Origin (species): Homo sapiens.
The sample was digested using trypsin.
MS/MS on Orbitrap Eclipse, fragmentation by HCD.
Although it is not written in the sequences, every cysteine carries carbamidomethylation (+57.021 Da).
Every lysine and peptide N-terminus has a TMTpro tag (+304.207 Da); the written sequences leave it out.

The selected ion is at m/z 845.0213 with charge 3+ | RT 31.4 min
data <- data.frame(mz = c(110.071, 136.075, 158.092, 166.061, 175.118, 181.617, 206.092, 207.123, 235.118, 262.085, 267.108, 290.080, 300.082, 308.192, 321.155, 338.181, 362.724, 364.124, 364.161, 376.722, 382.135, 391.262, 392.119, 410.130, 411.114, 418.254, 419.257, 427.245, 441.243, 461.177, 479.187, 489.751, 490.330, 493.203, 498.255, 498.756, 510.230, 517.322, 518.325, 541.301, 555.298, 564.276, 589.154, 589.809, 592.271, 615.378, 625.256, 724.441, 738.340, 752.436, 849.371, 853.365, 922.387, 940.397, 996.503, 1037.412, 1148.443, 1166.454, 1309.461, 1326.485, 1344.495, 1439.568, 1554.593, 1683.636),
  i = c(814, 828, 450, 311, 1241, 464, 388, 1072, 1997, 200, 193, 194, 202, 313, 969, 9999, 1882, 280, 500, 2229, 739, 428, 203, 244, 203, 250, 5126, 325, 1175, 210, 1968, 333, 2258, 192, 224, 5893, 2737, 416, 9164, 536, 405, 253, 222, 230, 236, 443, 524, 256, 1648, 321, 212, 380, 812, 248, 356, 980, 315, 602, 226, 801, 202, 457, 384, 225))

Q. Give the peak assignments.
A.
y2: 338.181
b2: 518.325
b6^2+: 498.756
b1: 419.257
y4: 510.230
a2: 490.330
b4^2+: 376.722
internal PH: 235.118
internal PHED: 479.187
y6: 738.340
y1: 175.118
b5^2+: 441.243
internal PH-28: 207.123
y9-98: 1037.412
y2-17: 321.155
Y immonium: 136.075
H immonium: 110.071
y8-98: 922.387
y11-98: 1326.485
internal HED: 382.135
y10-98: 1166.454
y5: 625.256
internal PHE: 364.161
y12-98: 1439.568
y1-17: 158.092
b3: 615.378
a1: 391.262
b7^2+: 555.298
y13-98: 1554.593
y7: 853.365
b6: 996.503
b6-18^2+: 489.751
b4: 752.436
internal HED-18: 364.124
a4: 724.441
internal PHEDI: 592.271
y14-98: 1683.636
b12-98^2+: 849.371
internal CE-28: 262.085
internal CE: 290.080
internal HE: 267.108
y4-17: 493.203

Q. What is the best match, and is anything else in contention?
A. NVPHEDICEDS[Phospho]DIDGDYR
Confidence: 99%

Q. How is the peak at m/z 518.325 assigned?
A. Peak m/z 518.325 -> b2: the first 2 residues (NV), charge 1+.

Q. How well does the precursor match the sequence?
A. The mass error is -0.6 ppm, as the calculated m/z is 845.0218.

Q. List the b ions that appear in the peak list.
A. b1, b2, b3, b4, b5, b6 and b7.